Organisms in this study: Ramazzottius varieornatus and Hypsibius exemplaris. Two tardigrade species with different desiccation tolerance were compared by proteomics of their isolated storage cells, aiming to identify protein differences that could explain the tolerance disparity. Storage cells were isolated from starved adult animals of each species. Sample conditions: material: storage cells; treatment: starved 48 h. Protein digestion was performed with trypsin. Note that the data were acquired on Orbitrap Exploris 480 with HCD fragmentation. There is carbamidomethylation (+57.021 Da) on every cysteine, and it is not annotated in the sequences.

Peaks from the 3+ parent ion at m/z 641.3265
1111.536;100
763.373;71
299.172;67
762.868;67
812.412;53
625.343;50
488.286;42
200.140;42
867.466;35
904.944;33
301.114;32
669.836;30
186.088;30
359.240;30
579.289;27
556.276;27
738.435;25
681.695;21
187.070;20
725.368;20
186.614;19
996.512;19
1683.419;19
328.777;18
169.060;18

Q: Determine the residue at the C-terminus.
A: Arginine, R.

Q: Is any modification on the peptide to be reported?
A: Modifications to report: none.

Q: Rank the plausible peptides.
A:
  LGQVGENLDEEIHEAIR [0.99]

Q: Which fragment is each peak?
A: 359.24 is y3 +AIR, 488.29 is y4 +E, 625.34 is y5 +H, 867.47 is y7 +EI, 996.51 is y8 +E, 1111.54 is y9 +D, 556.28 is y9(2+), 669.84 is y11(2+) +NL, 762.87 is y13(2+) +GE, 812.41 is y14(2+) +V, 904.94 is y16(2+) +GQ, 299.17 is b3 +LGQ, 169.06 is int GE-H2O, 186.09 is int GQ, 187.07 is int GE, 301.11 is int GEN, 763.37 is y13(2+) isotope